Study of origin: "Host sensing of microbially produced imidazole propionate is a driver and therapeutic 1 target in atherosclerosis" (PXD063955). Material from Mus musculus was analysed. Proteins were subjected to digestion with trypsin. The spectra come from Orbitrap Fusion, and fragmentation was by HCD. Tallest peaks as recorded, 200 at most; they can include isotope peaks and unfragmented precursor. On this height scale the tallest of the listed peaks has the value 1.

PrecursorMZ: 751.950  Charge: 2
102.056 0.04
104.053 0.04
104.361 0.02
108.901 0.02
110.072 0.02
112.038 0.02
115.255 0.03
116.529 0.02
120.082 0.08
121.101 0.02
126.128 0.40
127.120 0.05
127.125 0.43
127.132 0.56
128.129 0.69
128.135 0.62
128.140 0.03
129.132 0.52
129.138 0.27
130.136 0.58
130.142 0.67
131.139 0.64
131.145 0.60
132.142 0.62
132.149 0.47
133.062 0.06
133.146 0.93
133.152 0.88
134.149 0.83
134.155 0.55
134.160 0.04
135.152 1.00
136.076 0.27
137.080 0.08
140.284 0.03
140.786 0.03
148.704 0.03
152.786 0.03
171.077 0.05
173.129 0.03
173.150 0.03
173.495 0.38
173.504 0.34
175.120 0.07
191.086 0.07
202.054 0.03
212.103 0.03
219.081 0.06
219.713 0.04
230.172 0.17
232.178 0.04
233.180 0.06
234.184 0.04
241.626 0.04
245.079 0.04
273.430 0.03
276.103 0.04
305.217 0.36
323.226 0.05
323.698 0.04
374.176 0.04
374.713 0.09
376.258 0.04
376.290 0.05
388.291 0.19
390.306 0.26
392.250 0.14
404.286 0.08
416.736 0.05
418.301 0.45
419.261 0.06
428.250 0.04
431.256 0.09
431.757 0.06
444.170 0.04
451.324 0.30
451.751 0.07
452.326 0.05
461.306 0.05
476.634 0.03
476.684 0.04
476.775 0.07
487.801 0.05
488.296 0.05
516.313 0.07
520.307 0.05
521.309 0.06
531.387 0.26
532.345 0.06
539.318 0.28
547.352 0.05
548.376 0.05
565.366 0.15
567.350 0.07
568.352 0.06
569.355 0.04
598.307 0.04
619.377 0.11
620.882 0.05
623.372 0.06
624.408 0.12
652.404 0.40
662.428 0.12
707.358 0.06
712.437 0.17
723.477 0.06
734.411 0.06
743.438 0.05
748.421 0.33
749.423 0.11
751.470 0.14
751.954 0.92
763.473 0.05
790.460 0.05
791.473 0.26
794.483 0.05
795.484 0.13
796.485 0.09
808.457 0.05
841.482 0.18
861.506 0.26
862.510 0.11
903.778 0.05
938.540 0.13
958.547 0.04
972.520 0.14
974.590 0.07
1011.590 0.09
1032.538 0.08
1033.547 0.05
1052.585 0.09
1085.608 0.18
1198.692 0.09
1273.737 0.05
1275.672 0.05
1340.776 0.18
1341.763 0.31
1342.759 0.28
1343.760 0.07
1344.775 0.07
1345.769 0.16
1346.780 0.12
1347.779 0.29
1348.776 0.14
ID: (tmtpro)-ILMEFNK(tmtpro)
Estimated confidence: 0.99
Next best: none in contention
Modified residues: a TMTpro tag on the N-terminus and a TMTpro tag on K7; Elemental formula: C57[13C]14H117N11[15N]4O17S; From protein: Structural maintenance of chromosomes protein 3 (Smc3, Q9CW03); Neutral mass: 1501.885 Da; Stretches of unproven order: none
Annotation: [(102.056, "immonium E"), (104.053, "immonium M"), (120.082, "immonium F"), (126.128, "reporter ion"), (127.120, "reporter ion"), (127.125, "reporter ion"), (127.132, "reporter ion"), (128.129, "reporter ion"), (128.135, "reporter ion"), (128.140, "reporter ion"), (129.132, "reporter ion"), (129.138, "reporter ion"), (130.136, "reporter ion"), (130.142, "reporter ion"), (131.139, "reporter ion"), (131.145, "reporter ion"), (132.142, "reporter ion"), (132.149, "reporter ion"), (133.146, "reporter ion"), (133.152, "reporter ion"), (134.149, "reporter ion"), (134.155, "reporter ion"), (134.160, "reporter ion"), (135.152, "reporter ion"), (305.217, "cleaved tag"), (374.176, "internal LME"), (390.306, "a1"), (418.301, "b1"), (451.324, "y1"), (452.326, "y1 iso1"), (531.387, "b2"), (565.366, "y2"), (662.428, "b3"), (712.437, "y3"), (743.438, "prec-NH3++"), (751.954, "prec++"), (763.473, "a4"), (791.473, "b4"), (841.482, "y4"), (938.540, "b5"), (972.520, "y5"), (1052.585, "b6"), (1085.608, "y6")]